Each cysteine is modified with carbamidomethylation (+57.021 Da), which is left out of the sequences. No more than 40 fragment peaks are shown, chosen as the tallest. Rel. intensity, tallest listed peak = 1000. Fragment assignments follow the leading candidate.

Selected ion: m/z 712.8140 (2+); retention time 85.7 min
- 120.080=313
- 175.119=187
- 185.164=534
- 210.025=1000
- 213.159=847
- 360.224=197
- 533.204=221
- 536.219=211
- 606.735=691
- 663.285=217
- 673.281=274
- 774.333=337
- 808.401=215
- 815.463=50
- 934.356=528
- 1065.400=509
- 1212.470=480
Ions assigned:
  213.159 b2
  606.735 y9++
  185.164 a2
  934.356 y7
  1065.400 y8
  1212.470 y9
  774.333 y6
  120.080 imm(F)
  673.281 y5
  533.204 y8++
  663.285 y10++
  536.219 y4
  360.224 b3
  175.119 y1
Suggested sequence: VLFMCTHNSCR
Probability: 0.99
Other candidates: -
Modified residues: only the fixed ones
Elemental formula: C58H93N19O17S3
Theoretical neutral mass: 1423.6159 Da
Precursor error: -1.7 ppm
Matched intensity: 81%
Organism: Pseudomonas putida
Order not fixed by the main ion series: N8-C10

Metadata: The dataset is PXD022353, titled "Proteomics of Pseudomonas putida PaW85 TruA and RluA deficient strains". The analysed material came from Pseudomonas putida KT2440. The sample: strain: PaW85 (KT2440 isogenic); material: whole cells; genotype: wild type; medium: M9 glucose + casamino acids; time: mid-log phase. The enzyme used for digestion was trypsin. The peptides were measured on LTQ Orbitrap XL.